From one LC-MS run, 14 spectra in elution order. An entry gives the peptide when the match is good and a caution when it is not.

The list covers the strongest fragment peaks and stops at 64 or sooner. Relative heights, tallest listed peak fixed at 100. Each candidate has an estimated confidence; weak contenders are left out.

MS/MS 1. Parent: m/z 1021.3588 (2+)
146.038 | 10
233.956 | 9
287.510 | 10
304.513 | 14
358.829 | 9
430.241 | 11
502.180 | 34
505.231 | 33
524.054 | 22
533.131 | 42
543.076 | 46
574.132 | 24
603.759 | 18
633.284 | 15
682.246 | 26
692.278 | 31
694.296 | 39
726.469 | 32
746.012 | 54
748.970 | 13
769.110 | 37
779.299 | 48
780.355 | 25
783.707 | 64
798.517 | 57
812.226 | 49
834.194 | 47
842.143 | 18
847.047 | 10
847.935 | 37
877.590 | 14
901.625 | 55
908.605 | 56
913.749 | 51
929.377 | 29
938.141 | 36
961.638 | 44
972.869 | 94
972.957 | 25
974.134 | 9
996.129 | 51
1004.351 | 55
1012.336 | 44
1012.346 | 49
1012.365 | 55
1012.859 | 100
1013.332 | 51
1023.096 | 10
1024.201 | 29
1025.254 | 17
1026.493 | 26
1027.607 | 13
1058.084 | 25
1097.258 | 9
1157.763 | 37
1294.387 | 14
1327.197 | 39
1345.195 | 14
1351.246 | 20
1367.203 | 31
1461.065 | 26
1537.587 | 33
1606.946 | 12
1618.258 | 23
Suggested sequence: EEENKS[+79.9663]S[+79.9663]SEGGDAGNDTR
Est. probability: 0.25
Next best: EEENKS[+79.9663]SS[+79.9663]EGGDAGNDTR, probability 0.15; EEENKSS[+79.9663]S[+79.9663]EGGDAGNDTR, probability 0.15; none of these, probability 0.45
Labelled peaks (best match):
502.180 → b4+
505.231 → y4+
633.284 → y6+
1012.346 → parent-H2O++
1012.859 → parent-NH3++
1294.387 → b11+

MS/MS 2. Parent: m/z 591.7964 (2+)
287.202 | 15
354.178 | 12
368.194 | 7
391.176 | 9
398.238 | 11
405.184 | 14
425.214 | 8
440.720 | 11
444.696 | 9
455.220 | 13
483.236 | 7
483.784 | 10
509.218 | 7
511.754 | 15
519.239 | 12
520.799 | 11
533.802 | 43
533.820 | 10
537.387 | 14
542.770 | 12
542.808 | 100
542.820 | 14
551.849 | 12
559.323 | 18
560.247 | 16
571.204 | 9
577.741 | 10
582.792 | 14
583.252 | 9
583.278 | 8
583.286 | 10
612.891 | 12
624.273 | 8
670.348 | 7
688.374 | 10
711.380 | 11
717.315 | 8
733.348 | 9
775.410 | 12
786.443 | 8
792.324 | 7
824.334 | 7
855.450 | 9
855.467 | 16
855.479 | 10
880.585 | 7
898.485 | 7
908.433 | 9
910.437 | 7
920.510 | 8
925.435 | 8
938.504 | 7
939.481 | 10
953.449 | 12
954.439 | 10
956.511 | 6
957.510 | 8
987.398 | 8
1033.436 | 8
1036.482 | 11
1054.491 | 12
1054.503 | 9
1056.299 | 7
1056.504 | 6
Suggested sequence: KTS[+79.9663]VQGQVQK
Est. probability: 0.98
Calculated mass: 1181.5806 Da
Precursor mass error: -1.9 ppm
Taxon: Homo sapiens
Labelled peaks:
398.238 → b4-H3PO4+
405.184 → b7++
519.239 → y9-NH3++
542.808 → parent-H3PO4++
559.323 → y5+
582.792 → parent-H2O++
583.286 → parent-NH3++
624.273 → b5+
670.348 → y6-NH3+
711.380 → b7-H3PO4+
786.443 → y7+
792.324 → b7-NH3+
855.467 → y8-H3PO4+
908.433 → b8+
938.504 → b9-H3PO4+
953.449 → y8+
956.511 → y9-H3PO4+
1036.482 → b9+
1054.491 → y9+

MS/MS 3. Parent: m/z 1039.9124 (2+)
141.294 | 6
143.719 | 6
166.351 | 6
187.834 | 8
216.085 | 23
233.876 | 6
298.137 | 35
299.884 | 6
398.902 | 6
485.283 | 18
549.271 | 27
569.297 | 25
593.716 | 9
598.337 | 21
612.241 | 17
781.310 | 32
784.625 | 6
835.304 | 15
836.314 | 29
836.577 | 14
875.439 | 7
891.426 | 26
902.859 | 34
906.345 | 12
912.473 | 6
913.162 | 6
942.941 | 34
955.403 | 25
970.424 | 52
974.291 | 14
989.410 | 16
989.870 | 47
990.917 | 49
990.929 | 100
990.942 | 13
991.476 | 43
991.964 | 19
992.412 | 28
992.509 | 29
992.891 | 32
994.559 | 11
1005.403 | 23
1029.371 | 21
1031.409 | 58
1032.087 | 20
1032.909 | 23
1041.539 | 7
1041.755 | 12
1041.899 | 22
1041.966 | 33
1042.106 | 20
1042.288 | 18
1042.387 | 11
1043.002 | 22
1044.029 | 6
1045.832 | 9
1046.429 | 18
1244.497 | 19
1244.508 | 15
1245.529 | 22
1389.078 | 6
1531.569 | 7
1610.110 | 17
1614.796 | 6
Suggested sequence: SQIRS[+79.9663]RT[+79.9663]PSASNDDQQE
Est. probability: 0.35
Next best: S[+79.9663]QIRSRT[+79.9663]PSASNDDQQE, probability 0.25; S[+79.9663]QIRS[+79.9663]RTPSASNDDQQE, probability 0.15; none of these, probability 0.25
Labelled peaks (best match):
485.283 → b4+
835.304 → y7+
891.426 → b7-H3PO4+
906.345 → y8+
989.410 → b7+
990.929 → parent-H3PO4++
1031.409 → parent-NH3++
1244.508 → b10+

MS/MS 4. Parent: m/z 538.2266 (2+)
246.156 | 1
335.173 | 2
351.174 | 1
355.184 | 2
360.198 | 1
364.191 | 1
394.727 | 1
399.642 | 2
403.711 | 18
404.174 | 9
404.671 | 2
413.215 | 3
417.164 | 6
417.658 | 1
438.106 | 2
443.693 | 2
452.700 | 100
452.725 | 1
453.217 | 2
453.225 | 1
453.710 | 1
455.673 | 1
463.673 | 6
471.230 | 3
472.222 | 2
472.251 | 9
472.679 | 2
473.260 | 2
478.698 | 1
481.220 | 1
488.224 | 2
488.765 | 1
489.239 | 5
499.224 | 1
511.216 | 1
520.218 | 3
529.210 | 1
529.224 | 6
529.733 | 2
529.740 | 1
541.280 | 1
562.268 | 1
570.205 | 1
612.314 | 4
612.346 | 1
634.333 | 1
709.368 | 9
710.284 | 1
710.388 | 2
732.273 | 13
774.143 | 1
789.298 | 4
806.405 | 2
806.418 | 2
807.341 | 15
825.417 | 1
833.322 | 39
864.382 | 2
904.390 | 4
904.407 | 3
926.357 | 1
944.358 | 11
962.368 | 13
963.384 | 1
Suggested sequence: LETY[+79.9663]ENAR
Est. probability: 0.99
Calculated mass: 1074.4383 Da
Precursor mass error: +0.3 ppm
Taxon: Homo sapiens
Labelled peaks:
246.156 → y2+
360.198 → y3+
417.164 → y6++
471.230 → y4-H2O+
472.222 → y4-NH3+
472.679 → y7-H2O++
489.239 → y4+
529.224 → parent-H2O++
732.273 → y5+
833.322 → y6+
944.358 → y7-H2O+
962.368 → y7+

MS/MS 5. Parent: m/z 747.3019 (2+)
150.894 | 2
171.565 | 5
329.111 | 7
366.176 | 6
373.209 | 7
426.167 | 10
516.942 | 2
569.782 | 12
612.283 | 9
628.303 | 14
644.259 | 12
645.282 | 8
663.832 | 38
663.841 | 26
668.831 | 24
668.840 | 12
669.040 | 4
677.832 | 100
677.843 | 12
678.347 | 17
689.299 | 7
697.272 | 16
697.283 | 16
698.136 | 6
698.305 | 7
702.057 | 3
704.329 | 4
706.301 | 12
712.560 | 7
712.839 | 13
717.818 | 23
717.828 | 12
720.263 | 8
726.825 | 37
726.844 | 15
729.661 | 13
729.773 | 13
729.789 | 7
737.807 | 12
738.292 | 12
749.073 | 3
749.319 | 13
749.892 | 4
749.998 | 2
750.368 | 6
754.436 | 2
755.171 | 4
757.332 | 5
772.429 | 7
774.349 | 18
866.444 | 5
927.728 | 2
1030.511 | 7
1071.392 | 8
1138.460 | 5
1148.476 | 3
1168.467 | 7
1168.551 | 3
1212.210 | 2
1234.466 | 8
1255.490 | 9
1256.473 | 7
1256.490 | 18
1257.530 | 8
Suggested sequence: THSGVEYSEY[+79.9663]NK
Est. probability: 0.90
Calculated mass: 1492.5872 Da
Precursor mass error: +1.4 ppm
Taxon: Homo sapiens
Labelled peaks:
698.305 → parent-H3PO4++
720.263 → y5+
738.292 → parent-H2O++
774.349 → b7+
1168.467 → y9+
1255.490 → y10+

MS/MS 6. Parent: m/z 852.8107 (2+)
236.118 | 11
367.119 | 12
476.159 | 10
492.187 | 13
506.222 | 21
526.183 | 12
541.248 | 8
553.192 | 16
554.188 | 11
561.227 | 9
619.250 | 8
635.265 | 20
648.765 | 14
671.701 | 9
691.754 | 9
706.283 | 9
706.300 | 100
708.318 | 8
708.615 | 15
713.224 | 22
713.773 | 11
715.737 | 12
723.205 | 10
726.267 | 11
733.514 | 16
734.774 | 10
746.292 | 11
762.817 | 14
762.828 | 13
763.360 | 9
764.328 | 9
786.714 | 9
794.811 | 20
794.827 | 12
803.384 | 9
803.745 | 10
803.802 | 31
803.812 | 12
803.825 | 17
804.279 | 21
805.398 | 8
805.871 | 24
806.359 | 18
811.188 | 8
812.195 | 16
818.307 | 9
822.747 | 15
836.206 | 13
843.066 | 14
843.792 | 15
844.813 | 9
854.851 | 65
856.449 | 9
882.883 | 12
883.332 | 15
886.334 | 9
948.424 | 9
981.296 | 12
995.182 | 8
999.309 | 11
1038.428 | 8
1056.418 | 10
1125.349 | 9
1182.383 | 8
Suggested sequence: EGES[+79.9663]GEC[+57.0215]AVAESEDR
Est. probability: 0.60
Next best: none of these, probability 0.40
Labelled peaks:
506.222 → y4+
635.265 → y5+
706.300 → y6+
803.812 → parent-H3PO4++
811.188 → b7-H2O+
843.792 → parent-H2O++
981.296 → b9-H2O+
999.309 → b9+

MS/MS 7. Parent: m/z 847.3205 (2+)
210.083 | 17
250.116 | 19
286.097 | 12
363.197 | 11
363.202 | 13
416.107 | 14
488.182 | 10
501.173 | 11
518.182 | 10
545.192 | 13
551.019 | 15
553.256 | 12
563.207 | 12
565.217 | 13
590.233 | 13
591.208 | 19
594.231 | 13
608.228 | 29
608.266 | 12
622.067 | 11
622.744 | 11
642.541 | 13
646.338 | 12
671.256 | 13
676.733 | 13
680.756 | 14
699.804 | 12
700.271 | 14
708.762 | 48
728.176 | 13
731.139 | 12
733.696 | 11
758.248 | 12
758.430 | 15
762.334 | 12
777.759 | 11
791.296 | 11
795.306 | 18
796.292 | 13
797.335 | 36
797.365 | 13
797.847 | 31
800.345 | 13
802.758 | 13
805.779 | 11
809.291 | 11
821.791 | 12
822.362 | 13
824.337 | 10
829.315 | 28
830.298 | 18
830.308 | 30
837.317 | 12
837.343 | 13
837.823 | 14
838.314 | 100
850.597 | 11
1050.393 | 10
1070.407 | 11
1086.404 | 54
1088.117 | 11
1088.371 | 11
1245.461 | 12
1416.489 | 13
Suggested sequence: NYGDGTPY[+79.9663]DHMTSR
Est. probability: 0.90
Calculated mass: 1692.6240 Da
Precursor mass error: +1.5 ppm
Taxon: Homo sapiens
Labelled peaks:
250.116 → a2+
363.197 → y3+
591.208 → b6-NH3+
594.231 → y9++
608.228 → b6+
622.744 → y10++
671.256 → y11-H2O++
708.762 → y12++
838.314 → parent-H2O++
1086.404 → y8+

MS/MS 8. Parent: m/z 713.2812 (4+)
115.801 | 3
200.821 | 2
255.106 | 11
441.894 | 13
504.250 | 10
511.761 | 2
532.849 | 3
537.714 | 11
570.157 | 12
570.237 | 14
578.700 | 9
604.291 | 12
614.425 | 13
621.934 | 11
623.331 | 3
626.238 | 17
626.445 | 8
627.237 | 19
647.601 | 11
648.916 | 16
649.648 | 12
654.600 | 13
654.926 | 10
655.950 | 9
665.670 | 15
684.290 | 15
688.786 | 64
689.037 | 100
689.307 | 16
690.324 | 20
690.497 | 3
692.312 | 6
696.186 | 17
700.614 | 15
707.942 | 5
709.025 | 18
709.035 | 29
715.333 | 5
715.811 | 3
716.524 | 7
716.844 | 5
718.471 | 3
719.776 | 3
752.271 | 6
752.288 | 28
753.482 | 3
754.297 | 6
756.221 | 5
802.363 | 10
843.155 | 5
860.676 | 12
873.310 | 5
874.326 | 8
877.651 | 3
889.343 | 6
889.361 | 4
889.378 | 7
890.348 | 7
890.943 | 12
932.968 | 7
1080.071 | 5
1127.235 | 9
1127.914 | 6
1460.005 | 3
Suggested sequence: DRDYSDHPSGGSYRDSY[+79.9663]ESYGNSR
Est. probability: 0.25
Next best: DRDYSDHPSGGSYRDSYESY[+79.9663]GNSR, probability 0.10; DRDYSDHPSGGSY[+79.9663]RDSYESYGNSR, probability 0.10; none of these, probability 0.55
Labelled peaks (best match):
255.106 → b2-NH3+
570.237 → b15+++
654.600 → y17+++
688.786 → parent-H3PO4++++
689.037 → parent-H3PO4++++ isotope
709.025 → parent-NH3++++
752.288 → b6+
889.343 → b7+
889.361 → b16-H2O++
890.348 → b7+ isotope
1127.914 → b19++

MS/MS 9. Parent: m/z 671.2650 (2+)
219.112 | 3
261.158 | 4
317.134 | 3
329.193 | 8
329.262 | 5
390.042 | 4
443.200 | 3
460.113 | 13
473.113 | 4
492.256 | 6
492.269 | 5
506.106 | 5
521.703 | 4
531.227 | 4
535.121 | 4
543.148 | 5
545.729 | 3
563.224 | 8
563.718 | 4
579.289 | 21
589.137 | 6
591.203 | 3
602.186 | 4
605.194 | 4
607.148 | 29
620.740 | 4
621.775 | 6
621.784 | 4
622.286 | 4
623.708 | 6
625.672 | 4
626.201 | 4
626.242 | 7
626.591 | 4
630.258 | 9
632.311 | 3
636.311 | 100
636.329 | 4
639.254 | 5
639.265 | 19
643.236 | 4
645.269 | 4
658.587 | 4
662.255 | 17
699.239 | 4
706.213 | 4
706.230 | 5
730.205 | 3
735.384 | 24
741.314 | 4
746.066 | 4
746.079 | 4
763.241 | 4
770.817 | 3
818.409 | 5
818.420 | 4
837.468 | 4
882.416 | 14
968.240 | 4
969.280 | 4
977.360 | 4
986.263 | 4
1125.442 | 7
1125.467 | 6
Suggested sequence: TDY[+79.9663]M[+15.9949]VGSYGPR
Est. probability: 0.99
Calculated mass: 1340.5108 Da
Precursor mass error: +3.4 ppm
Taxon: Homo sapiens
Labelled peaks:
329.193 → y3+
460.113 → b3+
492.256 → y4+
531.227 → y9-CH4SO++
543.148 → b4-CH4SO+
563.224 → y9++
579.289 → y5+
589.137 → b4-H2O+
607.148 → b4+
620.740 → y10++
622.286 → parent-H3PO4++
636.311 → y6+
639.265 → parent-CH4SO++
662.255 → parent-H2O++
699.239 → b6-CH4SO+
706.213 → b5+
735.384 → y7+
763.241 → b6+
818.420 → y8-CH4SO+
882.416 → y8+
1125.442 → y9+

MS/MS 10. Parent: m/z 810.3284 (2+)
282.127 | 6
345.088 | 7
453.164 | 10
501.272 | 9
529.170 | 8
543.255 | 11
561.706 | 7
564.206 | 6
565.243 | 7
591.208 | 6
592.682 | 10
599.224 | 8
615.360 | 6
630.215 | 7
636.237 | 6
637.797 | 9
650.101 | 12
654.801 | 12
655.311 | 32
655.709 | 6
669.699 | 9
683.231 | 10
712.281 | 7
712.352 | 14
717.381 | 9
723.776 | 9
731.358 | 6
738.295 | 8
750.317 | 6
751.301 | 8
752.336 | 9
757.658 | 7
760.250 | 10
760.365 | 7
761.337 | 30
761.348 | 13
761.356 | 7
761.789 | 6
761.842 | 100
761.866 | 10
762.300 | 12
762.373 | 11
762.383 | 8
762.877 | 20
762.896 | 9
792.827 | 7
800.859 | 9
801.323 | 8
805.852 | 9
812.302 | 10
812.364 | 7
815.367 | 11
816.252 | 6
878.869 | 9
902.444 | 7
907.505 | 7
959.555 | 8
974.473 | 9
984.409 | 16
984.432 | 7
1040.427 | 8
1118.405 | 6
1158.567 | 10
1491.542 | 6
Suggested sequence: SGS[+79.9663]PNLPHSVSSY[+79.9663]K
Est. probability: 0.70
Next best: S[+79.9663]GSPNLPHSVSSY[+79.9663]K, probability 0.10; none of these, probability 0.20
Taxon: Homo sapiens
Labelled peaks (best match):
564.206 → y4+
636.237 → b6+
654.801 → y11++
738.295 → y12++
750.317 → y6+
761.337 → parent-H3PO4++
801.323 → parent-H2O++
984.409 → y8+

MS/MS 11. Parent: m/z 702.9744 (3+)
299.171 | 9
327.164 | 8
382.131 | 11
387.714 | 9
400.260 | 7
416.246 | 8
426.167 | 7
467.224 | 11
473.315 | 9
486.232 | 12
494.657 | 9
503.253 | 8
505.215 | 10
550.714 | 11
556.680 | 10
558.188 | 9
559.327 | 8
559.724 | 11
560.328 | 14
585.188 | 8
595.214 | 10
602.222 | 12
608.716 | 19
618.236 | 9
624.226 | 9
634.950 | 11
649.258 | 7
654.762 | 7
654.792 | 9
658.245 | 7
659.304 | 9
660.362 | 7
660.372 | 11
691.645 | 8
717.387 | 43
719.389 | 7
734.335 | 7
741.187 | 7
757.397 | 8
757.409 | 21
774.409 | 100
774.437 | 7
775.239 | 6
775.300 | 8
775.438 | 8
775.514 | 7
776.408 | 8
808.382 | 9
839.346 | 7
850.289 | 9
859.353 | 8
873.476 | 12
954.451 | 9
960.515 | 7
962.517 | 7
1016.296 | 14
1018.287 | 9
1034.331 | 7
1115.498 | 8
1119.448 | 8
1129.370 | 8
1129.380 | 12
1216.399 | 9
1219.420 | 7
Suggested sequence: TSSTC[+57.0215]SNES[+79.9663]LSVGGTSVTPR
Est. probability: 0.25
Next best: TSSTC[+57.0215]S[+79.9663]NESLSVGGTSVTPR, probability 0.20; TSS[+79.9663]TC[+57.0215]SNESLSVGGTSVTPR, probability 0.15; TS[+79.9663]STC[+57.0215]SNESLSVGGTSVTPR, probability 0.15; none of these, probability 0.25
Labelled peaks (best match):
387.714 → y8++
559.327 → y5+
624.226 → b6+
660.372 → y6+
717.387 → y7+
757.397 → y8-NH3+
774.409 → y8+
850.289 → b8-NH3+
873.476 → y9+
954.451 → y19-H3PO4++
960.515 → y10+
1016.296 → b9-H2O+
1034.331 → b9+
1129.380 → b10-H2O+
1216.399 → b11-H2O+

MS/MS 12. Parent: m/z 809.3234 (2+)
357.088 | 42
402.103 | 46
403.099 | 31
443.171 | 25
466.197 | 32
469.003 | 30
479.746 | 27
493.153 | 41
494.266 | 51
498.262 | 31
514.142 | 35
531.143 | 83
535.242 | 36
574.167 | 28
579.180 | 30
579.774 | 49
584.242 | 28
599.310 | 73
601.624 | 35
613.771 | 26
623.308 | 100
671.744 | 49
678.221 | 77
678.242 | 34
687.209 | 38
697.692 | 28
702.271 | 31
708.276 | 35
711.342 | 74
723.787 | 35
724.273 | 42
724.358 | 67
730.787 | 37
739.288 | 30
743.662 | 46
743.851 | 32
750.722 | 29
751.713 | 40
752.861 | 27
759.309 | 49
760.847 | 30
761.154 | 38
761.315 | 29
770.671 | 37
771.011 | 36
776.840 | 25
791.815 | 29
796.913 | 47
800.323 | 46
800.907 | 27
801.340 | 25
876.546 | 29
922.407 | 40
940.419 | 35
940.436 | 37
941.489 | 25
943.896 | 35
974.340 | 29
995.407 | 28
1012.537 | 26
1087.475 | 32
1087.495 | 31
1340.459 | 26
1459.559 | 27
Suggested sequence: SAY[+79.9663]EFSETESM[+15.9949]LK
Est. probability: 0.99
Calculated mass: 1616.6317 Da
Precursor mass error: +0.3 ppm
Taxon: Homo sapiens
Labelled peaks:
402.103 → b3+
494.266 → y4+
531.143 → b4+
535.242 → y9-H2O++
623.308 → y5+
678.221 → b5+
724.358 → y6+
800.323 → parent-H2O++
922.407 → y8-H2O+
940.436 → y8+
1087.495 → y9+
1340.459 → b11-H2O+
1459.559 → y11+

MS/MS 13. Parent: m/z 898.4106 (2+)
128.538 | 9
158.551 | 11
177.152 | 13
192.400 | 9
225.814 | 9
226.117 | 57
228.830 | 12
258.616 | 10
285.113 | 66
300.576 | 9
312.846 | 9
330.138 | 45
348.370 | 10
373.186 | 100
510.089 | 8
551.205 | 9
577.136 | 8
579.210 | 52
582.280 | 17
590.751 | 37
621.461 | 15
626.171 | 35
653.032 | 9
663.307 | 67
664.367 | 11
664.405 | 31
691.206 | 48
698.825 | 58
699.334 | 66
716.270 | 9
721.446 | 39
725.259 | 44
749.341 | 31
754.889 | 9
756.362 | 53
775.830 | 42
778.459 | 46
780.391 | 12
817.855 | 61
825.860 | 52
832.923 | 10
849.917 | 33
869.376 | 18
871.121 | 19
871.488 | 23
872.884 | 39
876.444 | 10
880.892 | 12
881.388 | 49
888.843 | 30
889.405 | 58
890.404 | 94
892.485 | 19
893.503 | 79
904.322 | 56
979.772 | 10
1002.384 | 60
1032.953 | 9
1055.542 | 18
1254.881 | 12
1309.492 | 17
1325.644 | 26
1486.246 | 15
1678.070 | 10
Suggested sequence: AQSNPY[+79.9663]YNGPHLNLK
Est. probability: 0.70
Next best: AQSNPYY[+79.9663]NGPHLNLK, probability 0.15
Taxon: Homo sapiens
Labelled peaks (best match):
721.446 → y6+
778.459 → y7+
889.405 → parent-H2O++
892.485 → y8+
904.322 → b7+
1309.492 → b11+

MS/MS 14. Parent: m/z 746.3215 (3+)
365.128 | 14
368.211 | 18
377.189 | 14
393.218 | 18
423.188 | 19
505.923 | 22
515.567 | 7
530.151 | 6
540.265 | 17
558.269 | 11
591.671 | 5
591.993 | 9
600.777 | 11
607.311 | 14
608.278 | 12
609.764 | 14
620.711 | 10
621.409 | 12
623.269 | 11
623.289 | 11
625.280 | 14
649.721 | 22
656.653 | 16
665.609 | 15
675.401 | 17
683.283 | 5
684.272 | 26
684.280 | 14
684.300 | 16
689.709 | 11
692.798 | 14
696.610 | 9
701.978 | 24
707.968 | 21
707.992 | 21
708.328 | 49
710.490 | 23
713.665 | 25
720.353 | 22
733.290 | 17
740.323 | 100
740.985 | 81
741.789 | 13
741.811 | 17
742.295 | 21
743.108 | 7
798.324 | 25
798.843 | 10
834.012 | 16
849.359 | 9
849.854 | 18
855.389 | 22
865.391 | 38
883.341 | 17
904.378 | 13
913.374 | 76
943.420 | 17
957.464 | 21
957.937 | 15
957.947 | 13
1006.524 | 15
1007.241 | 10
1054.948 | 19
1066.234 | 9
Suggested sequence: QPSVETLDS[+79.9663]PTGSHVEWC[+57.0215]K
Est. probability: 0.85
Next best: none of these, probability 0.15
Calculated mass: 2235.9508 Da
Precursor mass error: -3.6 ppm
Taxon: Homo sapiens
Labelled peaks:
600.777 → y10++
625.280 → b6-NH3+
684.280 → y11++
692.798 → y12-H3PO4++
713.665 → parent-H3PO4+++
740.323 → parent-H2O+++
741.789 → y12++
742.295 → y12++ isotope
798.324 → y13++
904.378 → y15-H2O++
913.374 → y15++
1054.948 → y18++

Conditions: Sampled organism(s): Homo sapiens. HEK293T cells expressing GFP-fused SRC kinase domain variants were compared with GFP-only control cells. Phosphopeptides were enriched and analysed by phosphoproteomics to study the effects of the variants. Conditions of this sample: strain: HEK293T; material: cell lysate; extract: TiO2 phosphopeptide enrichment. Cleaved with trypsin.